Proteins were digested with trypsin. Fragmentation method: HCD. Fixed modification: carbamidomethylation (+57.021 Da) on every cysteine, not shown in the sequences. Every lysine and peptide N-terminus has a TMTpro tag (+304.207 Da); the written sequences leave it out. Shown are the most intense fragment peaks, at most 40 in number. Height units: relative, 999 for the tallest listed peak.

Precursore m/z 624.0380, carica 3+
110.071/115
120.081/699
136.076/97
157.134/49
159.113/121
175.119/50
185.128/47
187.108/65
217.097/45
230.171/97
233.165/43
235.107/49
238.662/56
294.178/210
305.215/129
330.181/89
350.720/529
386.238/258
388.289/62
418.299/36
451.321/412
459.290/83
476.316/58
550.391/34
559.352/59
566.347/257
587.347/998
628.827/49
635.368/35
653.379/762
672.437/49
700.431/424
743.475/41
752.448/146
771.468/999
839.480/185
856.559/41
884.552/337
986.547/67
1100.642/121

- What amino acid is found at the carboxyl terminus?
  K, lysine.

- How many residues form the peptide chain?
  It contains 12 residues.

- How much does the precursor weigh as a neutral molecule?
  1869.092 Da. Working: subtract the proton mass 1.00728 from the m/z, then multiply by 3.

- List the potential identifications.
  PGQLALFSVSDK, probability 0.99

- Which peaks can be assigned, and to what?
  120.081 immonium F, 157.134 int. LA-28, 159.113 int. SV-28, 185.128 int. LA, 187.108 int. SV, 217.097 int. FS-18, 235.107 int. FS, 305.215 whole tag, 451.321 y(1), 459.290 b(2), 559.352 a(3), 566.347 y(2), 587.347 b(3), 635.368 y(3)-18, 653.379 y(3), 672.437 a(4), 700.431 b(4), 743.475 a(5), 752.448 y(4), 771.468 b(5), 839.480 y(5), 856.559 a(6), 884.552 b(6), 986.547 y(6), 1100.642 b(8)-18

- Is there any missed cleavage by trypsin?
  None present.